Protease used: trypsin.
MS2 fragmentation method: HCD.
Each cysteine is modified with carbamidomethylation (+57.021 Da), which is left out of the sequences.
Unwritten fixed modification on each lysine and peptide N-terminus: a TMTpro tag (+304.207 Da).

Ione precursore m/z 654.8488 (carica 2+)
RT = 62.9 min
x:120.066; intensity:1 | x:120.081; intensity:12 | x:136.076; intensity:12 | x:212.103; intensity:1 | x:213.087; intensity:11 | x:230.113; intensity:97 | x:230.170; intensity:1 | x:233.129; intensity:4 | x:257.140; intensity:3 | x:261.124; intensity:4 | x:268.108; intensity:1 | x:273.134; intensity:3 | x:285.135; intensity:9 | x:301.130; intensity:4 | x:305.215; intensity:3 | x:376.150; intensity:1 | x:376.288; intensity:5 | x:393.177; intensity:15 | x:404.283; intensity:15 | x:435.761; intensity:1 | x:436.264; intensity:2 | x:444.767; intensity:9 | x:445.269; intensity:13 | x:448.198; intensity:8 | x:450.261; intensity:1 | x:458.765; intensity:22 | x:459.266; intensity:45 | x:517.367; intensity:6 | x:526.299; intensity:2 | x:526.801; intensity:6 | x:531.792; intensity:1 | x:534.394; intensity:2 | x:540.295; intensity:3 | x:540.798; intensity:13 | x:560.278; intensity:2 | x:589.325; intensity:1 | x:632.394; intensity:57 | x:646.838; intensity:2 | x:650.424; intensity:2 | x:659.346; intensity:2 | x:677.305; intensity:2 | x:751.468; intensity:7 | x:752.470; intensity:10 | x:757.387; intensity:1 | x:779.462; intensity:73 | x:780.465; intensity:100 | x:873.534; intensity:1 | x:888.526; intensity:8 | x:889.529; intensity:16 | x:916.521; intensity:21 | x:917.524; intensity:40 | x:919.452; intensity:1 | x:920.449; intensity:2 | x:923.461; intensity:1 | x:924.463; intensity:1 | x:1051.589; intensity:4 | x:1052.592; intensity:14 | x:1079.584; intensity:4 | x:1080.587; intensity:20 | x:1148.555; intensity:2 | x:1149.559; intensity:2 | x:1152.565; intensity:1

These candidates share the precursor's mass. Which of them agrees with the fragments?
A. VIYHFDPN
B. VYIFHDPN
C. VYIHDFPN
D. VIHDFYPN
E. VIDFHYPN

Choose E, VIDFHYPN. Matched fragment ions of the b and y series: 5 for A, 4 for B, 4 for C, 8 for D and 11 for E.

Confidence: very high
Annotated peaks: {"imm F": 120.081, "imm Y": 136.076, "y2-H2O": 212.103, "y2-NH3": 213.087, "y2": 230.113, "YP-CO internal": 233.129, "FH-CO internal": 257.140, "YP internal": 261.124, "HY-CO internal": 273.134, "FH internal": 285.135, "HY internal": 301.130, "intact tag": 305.215, "y3-NH3": 376.150, "a1": 376.288, "y3": 393.177, "b1": 404.283, "FHY internal": 448.198, "b5++": 458.765, "b2": 517.367, "b6++": 540.295, "b3": 632.394, "y5": 677.305, "a4": 751.468, "b4": 779.462, "a5": 888.526, "b5": 916.521, "a6": 1051.589, "b6": 1079.584}